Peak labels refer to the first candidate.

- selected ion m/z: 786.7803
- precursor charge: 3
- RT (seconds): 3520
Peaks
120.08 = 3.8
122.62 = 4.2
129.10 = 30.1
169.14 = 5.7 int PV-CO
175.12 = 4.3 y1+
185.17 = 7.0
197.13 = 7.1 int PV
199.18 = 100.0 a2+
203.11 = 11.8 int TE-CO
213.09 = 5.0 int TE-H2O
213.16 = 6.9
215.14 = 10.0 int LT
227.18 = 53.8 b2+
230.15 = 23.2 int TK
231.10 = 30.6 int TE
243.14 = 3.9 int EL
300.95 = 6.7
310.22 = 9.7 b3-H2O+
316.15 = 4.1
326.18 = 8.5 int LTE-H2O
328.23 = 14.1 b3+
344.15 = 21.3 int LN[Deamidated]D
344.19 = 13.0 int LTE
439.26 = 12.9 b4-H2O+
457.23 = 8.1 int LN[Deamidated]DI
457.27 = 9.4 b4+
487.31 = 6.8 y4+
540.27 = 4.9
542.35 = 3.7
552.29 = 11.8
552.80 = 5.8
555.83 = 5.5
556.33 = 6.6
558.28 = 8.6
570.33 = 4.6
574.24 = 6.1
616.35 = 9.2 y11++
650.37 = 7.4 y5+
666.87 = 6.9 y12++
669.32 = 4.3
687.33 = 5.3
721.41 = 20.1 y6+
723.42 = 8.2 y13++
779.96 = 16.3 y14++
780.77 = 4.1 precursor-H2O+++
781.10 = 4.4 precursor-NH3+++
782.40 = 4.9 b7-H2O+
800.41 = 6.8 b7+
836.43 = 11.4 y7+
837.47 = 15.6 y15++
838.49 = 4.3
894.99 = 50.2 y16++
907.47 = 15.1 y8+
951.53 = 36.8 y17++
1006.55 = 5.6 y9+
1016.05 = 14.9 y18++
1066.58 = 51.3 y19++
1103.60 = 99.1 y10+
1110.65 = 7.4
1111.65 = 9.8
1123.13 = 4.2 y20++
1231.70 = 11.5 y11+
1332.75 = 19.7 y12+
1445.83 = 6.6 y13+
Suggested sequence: LLTELN[Deamidated]DIITKPVADAYAQLR, almost certain
Chemical formula: C106H176N26O34
Precursor mass error: +14.8 ppm
Bond coverage: 18 of 20
Neutral mass: 2357.319 Da
Residues the ladder does not order: A18-L20

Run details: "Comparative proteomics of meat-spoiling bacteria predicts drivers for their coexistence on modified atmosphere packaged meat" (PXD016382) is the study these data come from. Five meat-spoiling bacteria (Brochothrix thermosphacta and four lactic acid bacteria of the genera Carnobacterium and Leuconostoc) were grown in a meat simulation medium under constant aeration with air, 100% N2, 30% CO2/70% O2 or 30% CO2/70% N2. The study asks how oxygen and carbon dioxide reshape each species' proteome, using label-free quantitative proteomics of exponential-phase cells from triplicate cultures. Experimental condition: material: bacterial cells; medium: meat simulation medium; time: exponential growth phase. The proteins underwent trypsin digestion. Instrument = Q Exactive HF-X; fragmentation = HCD.